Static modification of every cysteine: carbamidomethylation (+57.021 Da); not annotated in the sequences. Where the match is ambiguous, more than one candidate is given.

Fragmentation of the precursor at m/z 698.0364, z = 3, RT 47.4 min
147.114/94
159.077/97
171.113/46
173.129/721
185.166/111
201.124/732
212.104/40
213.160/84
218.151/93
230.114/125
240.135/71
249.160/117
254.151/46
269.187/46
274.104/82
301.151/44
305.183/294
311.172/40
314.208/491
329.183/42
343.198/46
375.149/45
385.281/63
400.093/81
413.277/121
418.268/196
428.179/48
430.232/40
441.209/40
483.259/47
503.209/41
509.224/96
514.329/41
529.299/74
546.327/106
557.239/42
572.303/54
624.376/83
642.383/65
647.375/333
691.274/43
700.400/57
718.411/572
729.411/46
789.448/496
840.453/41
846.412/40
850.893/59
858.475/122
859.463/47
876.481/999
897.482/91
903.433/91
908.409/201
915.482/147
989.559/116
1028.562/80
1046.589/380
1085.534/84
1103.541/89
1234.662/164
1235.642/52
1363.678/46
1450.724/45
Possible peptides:
#1 TVLVTGASEGMGLSAATQLSAK (0.99)
Modifications: none
Precursor mass error: -0.4 ppm
Cleavages seen: 18 of 21
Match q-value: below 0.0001
Stretches of unproven order: T1-V2, G6-A7, E9-G10
Identified fragments: 147.114 y1 | 159.077 TG internal | 171.113 GL internal | 173.129 a2 | 185.166 VL-CO internal | 201.124 b2 | 212.104 TQ-H2O internal | 213.160 VL internal | 218.151 y2 | 230.114 TQ internal | 274.104 SEG internal | 301.151 ATQ internal | 305.183 y3 | 311.172 QLS-H2O internal | 314.208 b3 | 329.183 QLS internal | 343.198 TQL internal | 385.281 a4 | 413.277 b4 | 418.268 y4 | 430.232 y9-NH3++ | 514.329 b5 | 529.299 y5-NH3 | 546.327 y5 | 624.376 b7-H2O | 642.383 b7 | 647.375 y6 | 700.400 y7-H2O | 718.411 y7 | 729.411 b8 | 789.448 y8 | 840.453 b9-H2O | 858.475 y9-H2O | 876.481 y9 | 915.482 b10 | 989.559 y10 | 1046.589 y11 | 1085.534 b12-H2O | 1103.541 b12 | 1450.724 y15

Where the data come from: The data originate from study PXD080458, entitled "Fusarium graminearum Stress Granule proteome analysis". The material is from Fusarium graminearum. Experimental condition: extract: stress granule-enriched fraction. Digest: trypsin. What were the spectra measured on? Q Exactive.